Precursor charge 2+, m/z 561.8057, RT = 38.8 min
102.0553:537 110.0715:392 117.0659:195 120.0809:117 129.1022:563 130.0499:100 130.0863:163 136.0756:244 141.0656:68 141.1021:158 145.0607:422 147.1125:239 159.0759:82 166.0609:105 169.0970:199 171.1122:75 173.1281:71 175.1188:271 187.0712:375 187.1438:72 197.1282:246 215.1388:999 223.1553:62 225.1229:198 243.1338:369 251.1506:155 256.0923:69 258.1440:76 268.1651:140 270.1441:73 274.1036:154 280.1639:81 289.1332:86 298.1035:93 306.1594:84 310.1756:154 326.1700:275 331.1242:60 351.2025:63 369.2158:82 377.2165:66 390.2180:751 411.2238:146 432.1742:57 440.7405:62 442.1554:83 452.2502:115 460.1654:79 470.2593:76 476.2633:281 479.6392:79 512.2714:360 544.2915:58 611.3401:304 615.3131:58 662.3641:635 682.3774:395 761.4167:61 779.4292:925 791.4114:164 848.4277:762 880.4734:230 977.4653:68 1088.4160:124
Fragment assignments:
- 102.06: a1
- 129.10: y1-H2O
- 130.09: y1-NH3
- 136.08: imm(Y)
- 141.10: internal PA-CO
- 147.11: y1
- 169.10: internal PA
- 171.11: internal AV
- 215.14: a2
- 225.12: b2-H2O
- 243.13: b2
- 268.17: internal PAV
- 270.14: internal TPA
- 310.18: y2
- 326.17: b3-H2O
- 369.22: internal TPAV
- 390.22: y7^2
- 411.22: y3
- 440.74: y8^2
- 470.26: internal PAVTT
- 512.27: b5
- 611.34: b6
- 682.38: y6
- 761.42: y7-H2O
- 779.43: y7
- 880.47: y8
Hits:
1. ELTPAVTTYK, 99%
Chemical formula: C51H83N11O17 | Monoisotopic mass: 1121.5968 Da | Precursor error: +0.0 ppm | Bonds covered: 8 of 9 | Protein match: Immunoglobulin G-binding protein G (spg, P06654) | Residues: 291-300 | Cleavage: one end was not made by the enzyme

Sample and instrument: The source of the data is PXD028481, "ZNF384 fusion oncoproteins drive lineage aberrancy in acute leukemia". The sample derives from Homo sapiens. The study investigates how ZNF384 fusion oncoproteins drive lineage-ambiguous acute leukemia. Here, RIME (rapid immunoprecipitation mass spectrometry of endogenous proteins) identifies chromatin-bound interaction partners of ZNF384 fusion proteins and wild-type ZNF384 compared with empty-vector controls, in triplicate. Conditions of this sample: extract: RIME chromatin immunoprecipitation. The sample was digested using trypsin. Fragment spectra were generated by HCD and measured on Q Exactive.